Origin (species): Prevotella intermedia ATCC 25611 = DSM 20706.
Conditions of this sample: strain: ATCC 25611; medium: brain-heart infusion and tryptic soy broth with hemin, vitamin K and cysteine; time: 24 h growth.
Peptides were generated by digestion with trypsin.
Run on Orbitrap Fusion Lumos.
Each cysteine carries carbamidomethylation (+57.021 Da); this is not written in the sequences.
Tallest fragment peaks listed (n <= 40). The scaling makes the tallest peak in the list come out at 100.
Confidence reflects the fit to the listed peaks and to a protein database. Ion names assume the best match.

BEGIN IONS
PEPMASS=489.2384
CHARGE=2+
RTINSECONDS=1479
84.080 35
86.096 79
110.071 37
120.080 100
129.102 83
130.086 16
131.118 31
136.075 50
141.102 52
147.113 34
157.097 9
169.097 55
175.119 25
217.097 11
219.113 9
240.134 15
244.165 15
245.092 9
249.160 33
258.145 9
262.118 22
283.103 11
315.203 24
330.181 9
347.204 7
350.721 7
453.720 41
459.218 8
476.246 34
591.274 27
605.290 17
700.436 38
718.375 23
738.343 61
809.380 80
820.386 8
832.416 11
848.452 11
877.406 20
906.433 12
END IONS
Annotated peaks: 175.119 is y(1) +R | 347.204 is y(3) +AT | 476.246 is y(4) +E | 591.274 is y(5) +D | 738.343 is y(6) +F | 809.380 is y(7) +A | 906.433 is y(8) +P | 453.720 is y(8)++ | 169.097 is b(2) +AP | 240.134 is b(3) +A | 330.181 is y(3)-NH3 | 459.218 is y(4)-NH3 | 141.102 is a(2) | 219.113 is internal AF | 120.080 is Imm-F
Possible peptides:
- APAFDEATR (0.99)
Mods: none
Chemical formula: C42H64N12O15
Calculated monoisotopic mass: 976.4614 Da
Error: +0.9 ppm
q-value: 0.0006
Neutral mass: 976.462 Da
Order not shown by the fragments: A7-T8